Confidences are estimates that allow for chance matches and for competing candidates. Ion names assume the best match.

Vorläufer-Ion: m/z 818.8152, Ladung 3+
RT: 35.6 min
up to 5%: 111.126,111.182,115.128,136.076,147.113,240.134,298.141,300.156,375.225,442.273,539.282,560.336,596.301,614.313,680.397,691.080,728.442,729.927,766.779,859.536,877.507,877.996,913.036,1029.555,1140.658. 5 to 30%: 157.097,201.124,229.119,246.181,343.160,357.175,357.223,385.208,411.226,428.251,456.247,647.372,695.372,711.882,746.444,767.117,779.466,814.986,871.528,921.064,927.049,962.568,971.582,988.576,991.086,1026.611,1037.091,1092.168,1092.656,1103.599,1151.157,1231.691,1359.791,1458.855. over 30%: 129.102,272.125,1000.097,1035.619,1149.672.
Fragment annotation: 147.113 (y1 +K), 246.181 (y2 +V), 375.225 (y3 +E), 560.336 (y5 +GK), 647.372 (y6 +S), 746.444 (y7 +V), 859.536 (y8 +I), 988.576 (y9 +E), 1103.599 (y10 +D), 1231.691 (y11 +K), 1359.791 (y12 +K), 680.397 (y12^2+), 1458.855 (y13 +V), 729.927 (y13^2+), 779.466 (y14^2+ +V), 814.986 (y15^2+ +A), 871.528 (y16^2+ +L), 921.064 (y17^2+ +V), 971.582 (y18^2+ +T), 1000.097 (y19^2+ +G), 1035.619 (y20^2+ +A), 1092.168 (y21^2+ +L), 1149.672 (y22^2+ +D), 766.779 (y22^3+), 157.097 (b2 +GV), 272.125 (b3 +D), 385.208 (b4 +L), 456.247 (b5 +A), 614.313 (b7 +GT), 728.442 (y7-H2O), 962.568 (y18-H2O^2+), 991.086 (y19-H2O^2+), 1026.611 (y20-H2O^2+), 1140.658 (y22-H2O^2+), 596.301 (b7-H2O), 695.372 (b8-H2O), 129.102 (a2), 428.251 (a5), 201.124 (internal TV), 229.119 (internal DL), 300.156 (internal DLA), 767.117 (y22^3+ iso1)
Ranked matches:
1. GVDLAGTVLAVVKKDEIVSGKEVK (confidence 0.99)
Calculated monoisotopic mass: 2453.4105 Da
Precursor mass error: +5.4 ppm
Matched intensity: 84%
Protein's organism: Methanococcus maripaludis
Measured neutral mass: 2453.424 Da

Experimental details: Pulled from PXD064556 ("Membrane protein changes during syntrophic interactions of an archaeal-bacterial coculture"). Species listed for the study: Nitratidesulfovibrio vulgaris str. Hildenborough and Methanococcus maripaludis S2. The sample: treatment: monoculture; material: whole cells; medium: CCMA medium, anaerobic, 37 °C; time: stationary phase. Digestion: trypsin. Fragment spectra were generated by HCD and measured on Orbitrap Exploris 480.